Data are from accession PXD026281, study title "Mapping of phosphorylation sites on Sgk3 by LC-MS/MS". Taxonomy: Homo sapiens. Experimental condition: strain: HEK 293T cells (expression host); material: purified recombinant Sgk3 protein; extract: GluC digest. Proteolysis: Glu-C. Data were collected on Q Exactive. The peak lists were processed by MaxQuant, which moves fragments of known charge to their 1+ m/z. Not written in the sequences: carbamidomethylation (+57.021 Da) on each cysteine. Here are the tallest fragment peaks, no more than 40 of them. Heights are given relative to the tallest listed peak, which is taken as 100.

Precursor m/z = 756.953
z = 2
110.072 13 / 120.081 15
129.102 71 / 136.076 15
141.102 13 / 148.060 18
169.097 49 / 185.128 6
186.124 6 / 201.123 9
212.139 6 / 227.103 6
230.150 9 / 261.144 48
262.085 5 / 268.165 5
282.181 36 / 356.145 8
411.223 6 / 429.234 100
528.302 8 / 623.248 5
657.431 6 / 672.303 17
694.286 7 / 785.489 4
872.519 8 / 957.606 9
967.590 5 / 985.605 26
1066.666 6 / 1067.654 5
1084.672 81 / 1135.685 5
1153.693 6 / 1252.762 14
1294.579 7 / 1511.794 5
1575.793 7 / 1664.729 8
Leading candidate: KKISSIQSIVPALE 0.99
Modified residues: none
Molecular formula: C68H121N17O21
Calculated mass: 1511.8923 Da
Share of listed intensity explained: 68%
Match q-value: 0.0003
Source protein: 60 kDa heat shock protein, mitochondrial (HSPD1, P10809)
Peaks accounted for: 429.234 y4; 1084.672 b10; 169.097 internal PA; 261.144 y2; 282.181 internal PAL; 985.605 b9; 148.060 y1; 1252.762 b12; 141.102 internal PA-CO; 201.123 internal IS; 957.606 a9; 528.302 y5; 872.519 b8; 657.431 b6; 185.128 internal AL; 411.223 y4-H2O; 1066.666 b10-H2O; 1067.654 b10-NH3; 967.590 b9-H2O; 268.165 internal VPA; 785.489 b7